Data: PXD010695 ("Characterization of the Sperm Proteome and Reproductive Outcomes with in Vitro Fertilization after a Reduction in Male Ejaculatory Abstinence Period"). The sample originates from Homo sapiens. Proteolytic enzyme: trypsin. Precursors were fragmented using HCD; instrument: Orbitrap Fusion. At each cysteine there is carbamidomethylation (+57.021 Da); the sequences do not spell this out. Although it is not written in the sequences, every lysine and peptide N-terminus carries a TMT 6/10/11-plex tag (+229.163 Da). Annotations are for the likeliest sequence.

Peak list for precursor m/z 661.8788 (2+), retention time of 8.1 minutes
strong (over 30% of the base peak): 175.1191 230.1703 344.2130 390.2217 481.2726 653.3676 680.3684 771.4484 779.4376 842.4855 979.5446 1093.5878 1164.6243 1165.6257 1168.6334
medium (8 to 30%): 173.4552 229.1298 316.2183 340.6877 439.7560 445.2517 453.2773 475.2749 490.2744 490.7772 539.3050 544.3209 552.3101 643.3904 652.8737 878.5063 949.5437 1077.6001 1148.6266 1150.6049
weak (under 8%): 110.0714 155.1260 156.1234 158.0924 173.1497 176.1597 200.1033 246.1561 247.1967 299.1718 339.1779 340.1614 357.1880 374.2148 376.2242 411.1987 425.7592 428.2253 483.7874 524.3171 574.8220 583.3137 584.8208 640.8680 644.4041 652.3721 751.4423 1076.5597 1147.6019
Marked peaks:
- H immonium, 110.07
- y1-17, 158.09
- y1, 175.12
- int AQ, 200.10
- y2-17, 229.13
- intact tag, 230.17
- y2, 246.16
- int AQV, 299.17
- a1, 316.22
- b1, 344.21
- y3-17, 357.19
- y3, 374.21
- b5^2+, 390.22
- y4-17, 428.23
- b6^2+, 439.76
- y4, 445.25
- a2, 453.28
- b7^2+, 475.27
- b2, 481.27
- y9^2+, 490.27
- y9^2+ isotope, 490.78
- a3, 524.32
- b8^2+, 539.31
- y5, 544.32
- b3, 552.31
- b9^2+, 574.82
- y6, 643.39
- a4, 652.37
- precursor-18^2+, 652.87
- precursor-17^2+, 653.37
- b4, 680.37
- a5, 751.44
- y7, 771.45
- b5, 779.44
- y8, 842.49
- b6, 878.51
- b7, 949.54
- y9, 979.54
- b8, 1077.60
Peptide candidates: {"NHAQVVAQAR": "very high"}
Calculated monoisotopic mass: 1321.7418 Da | Matched intensity: 69% | Backbone bonds with an ion: 9 of 9 | From protein: Phosphoglycerate kinase 2 (PGK2, P07205) | Position in protein: 323-332 | Protein's organism: Homo sapiens | Precursor neutral mass: 1321.743 Da | Order not shown by the fragments: none